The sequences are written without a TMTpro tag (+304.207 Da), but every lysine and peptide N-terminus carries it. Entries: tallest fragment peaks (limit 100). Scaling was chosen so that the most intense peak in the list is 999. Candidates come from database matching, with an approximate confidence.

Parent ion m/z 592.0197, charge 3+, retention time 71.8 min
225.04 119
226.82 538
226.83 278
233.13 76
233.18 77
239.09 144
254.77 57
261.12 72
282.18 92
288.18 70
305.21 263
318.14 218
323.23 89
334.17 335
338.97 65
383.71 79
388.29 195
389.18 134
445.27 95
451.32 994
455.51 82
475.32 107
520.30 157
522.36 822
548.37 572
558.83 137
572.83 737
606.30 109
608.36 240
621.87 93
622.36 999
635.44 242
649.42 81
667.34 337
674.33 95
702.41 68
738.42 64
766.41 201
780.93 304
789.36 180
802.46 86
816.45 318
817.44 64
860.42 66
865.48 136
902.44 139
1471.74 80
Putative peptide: TNM(+15.99)VVFLTPK
Confidence: almost certain, 99%
Lower-ranked matches: none found
Mods: oxidation on M3; Elemental formula: C69[13C]14H138N14[15N]4O21S; Theoretical neutral mass: 1773.0356 Da; Precursor error: +1.0 ppm; Explained intensity: 27%; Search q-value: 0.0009; From protein: General secretion pathway protein D (gspD, Q6MMM9); Protein positions: 695-704; Protein's organism: Bdellovibrio bacteriovorus; Precursor neutral mass: 1773.037 Da; Residues the ladder does not order: T1-N2, F6-L7
Explained peaks:
- 305.21: tag ion
- 451.32: y1
- 520.30: b2
- 548.37: y2
- 649.42: y3
- 667.34: b3
- 702.41: b4-CH4SO
- 766.41: b4
- 865.48: b5

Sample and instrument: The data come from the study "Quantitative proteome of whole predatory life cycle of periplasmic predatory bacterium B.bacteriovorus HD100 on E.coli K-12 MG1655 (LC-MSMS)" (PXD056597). In terms of species, the sample is from Bdellovibrio bacteriovorus HD100. The sample was digested using trypsin. Source instrument: Orbitrap Fusion Lumos.